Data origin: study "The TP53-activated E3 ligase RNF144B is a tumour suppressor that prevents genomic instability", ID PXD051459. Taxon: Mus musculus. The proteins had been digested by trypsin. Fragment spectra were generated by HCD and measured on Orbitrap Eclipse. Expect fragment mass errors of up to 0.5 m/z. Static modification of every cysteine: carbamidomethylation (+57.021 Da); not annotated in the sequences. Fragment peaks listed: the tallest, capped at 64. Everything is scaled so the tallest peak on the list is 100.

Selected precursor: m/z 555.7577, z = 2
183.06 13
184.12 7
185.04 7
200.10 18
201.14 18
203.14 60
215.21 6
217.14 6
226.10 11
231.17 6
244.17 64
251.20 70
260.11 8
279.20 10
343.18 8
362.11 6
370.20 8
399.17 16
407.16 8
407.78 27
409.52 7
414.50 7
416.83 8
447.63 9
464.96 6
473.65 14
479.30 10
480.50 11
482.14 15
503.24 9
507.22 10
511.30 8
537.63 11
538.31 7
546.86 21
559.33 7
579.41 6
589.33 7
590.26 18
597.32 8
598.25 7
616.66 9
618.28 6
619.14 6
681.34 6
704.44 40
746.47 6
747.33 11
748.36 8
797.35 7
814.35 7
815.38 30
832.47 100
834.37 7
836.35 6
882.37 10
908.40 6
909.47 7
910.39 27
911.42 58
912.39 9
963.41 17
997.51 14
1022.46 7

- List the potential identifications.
  FMQNSCVPK
Probability: 99%

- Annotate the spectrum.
  226.10 [y2-18]; 244.17 [y2]; 251.20 [a2]; 279.20 [b2]; 343.18 [y3]; 407.16 [b3]; 416.83 [y7(2+)]; 482.14 [y8(2+)]; 503.24 [y4 or b4-18]; 546.86 [parent-18(2+)]; 590.26 [y5 or b5-18]; 704.44 [y6]; 814.35 [y7-18]; 815.38 [y7-17]; 832.47 [y7]; 963.41 [y8]

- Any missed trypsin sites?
  There are none.

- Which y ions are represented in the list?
  y2, y3, y6, y7 and y8.